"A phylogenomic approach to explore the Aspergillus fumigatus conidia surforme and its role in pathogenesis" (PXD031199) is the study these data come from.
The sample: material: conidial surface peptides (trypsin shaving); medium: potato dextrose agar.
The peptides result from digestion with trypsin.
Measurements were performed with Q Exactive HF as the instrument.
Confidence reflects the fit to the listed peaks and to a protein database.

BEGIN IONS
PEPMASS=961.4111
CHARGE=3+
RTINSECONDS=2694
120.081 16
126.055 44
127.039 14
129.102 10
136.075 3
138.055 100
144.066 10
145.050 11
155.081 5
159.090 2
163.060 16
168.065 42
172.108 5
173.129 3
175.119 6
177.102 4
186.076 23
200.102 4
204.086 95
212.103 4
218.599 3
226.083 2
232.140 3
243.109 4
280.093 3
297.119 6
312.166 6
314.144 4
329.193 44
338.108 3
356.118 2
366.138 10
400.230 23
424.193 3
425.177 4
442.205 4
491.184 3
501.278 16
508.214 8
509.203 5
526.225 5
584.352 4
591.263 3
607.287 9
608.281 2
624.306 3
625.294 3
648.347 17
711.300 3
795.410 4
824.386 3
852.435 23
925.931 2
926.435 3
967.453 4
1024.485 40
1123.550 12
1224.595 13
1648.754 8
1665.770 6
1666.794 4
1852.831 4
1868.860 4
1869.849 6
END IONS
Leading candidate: unassigned